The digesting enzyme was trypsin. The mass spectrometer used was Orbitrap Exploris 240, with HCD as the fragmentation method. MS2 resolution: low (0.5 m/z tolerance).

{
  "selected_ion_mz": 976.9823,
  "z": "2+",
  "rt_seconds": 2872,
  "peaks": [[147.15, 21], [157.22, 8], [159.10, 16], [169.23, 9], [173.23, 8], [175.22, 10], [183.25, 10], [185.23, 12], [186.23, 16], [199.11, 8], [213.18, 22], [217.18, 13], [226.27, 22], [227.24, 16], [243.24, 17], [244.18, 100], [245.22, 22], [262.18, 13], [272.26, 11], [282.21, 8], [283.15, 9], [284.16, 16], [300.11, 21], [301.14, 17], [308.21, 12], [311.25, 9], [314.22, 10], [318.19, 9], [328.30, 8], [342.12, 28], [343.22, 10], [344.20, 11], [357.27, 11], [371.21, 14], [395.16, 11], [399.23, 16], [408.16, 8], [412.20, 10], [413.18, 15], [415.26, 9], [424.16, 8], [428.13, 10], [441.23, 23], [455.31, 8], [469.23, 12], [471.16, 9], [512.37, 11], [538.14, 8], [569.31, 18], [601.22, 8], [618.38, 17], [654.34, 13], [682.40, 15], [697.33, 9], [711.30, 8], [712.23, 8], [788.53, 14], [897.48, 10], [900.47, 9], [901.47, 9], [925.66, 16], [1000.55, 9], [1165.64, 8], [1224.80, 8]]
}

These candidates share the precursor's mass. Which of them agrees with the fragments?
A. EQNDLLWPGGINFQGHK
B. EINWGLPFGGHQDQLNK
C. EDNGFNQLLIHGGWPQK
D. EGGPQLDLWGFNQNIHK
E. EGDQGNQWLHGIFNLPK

E, namely EGDQGNQWLHGIFNLPK.

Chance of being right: 0.99
Peak assignments:
- 147.15: y1
- 244.18: y2
- 357.27: y3
- 618.38: y5
- 788.53: y7
- 925.66: y8
- 1224.80: y10
- 601.22: b6
- 1165.64: b10
- 226.27: y2-H2O
- 284.16: b3-H2O
- 412.20: b4-H2O
- 413.18: b4-NH3
- 469.23: b5-H2O
- 711.30: b7-H2O